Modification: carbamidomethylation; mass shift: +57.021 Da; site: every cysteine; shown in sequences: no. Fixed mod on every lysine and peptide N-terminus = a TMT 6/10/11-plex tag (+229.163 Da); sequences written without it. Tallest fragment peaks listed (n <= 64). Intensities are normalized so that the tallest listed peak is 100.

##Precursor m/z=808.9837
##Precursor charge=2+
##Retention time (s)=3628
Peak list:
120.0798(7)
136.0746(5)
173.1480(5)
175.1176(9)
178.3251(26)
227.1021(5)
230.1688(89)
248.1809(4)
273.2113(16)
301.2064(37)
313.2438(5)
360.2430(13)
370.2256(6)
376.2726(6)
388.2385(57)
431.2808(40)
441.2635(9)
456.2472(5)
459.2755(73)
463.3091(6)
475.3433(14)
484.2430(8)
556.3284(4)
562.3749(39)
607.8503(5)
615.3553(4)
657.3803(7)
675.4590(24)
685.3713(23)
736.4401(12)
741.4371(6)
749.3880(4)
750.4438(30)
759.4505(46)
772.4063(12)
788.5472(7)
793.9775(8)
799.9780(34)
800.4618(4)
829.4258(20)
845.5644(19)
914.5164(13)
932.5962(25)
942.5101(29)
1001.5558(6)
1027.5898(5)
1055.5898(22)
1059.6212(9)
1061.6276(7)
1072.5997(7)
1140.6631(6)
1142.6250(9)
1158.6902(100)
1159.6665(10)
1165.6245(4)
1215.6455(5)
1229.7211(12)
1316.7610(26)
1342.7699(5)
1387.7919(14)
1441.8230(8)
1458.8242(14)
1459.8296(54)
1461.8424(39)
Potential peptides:
  ASAPESGLLSKV	0.99
Modifications: only the fixed ones; Error: -1.4 ppm; Intensity explained: 70%; Cleavages seen: 11 of 11; Protein's organism: Homo sapiens; Observed mass: 1615.953 Da
Assigned peaks: 227.1021 internal PE; 230.1688 tag ion; 273.2113 a1; 301.2064 b1; 360.2430 a2; 370.2256 b2-H2O; 388.2385 b2; 431.2808 a3; 441.2635 b3-H2O; 459.2755 b3; 475.3433 y2; 484.2430 internal PESGL; 556.3284 b4; 562.3749 y3; 657.3803 a5; 675.4590 y4; 685.3713 b5; 741.4371 b11-H2O^2; 750.4438 b11^2; 772.4063 b6; 788.5472 y5; 799.9780 precursor-H2O^2; 829.4258 b7; 845.5644 y6; 914.5164 a8; 932.5962 y7; 942.5101 b8; 1027.5898 a9; 1055.5898 b9; 1142.6250 b10; 1158.6902 y9; 1229.7211 y10; 1316.7610 y11

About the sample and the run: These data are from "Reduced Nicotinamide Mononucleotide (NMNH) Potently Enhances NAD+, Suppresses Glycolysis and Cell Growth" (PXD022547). Organism of origin: Homo sapiens. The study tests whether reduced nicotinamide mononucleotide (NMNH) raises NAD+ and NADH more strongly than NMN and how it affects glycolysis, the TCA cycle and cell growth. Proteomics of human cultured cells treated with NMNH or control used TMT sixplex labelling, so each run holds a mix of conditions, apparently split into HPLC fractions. The sample: material: cultured cells. The sample was digested using trypsin. Tandem mass spectra were obtained on Orbitrap Fusion Lumos by means of HCD fragmentation.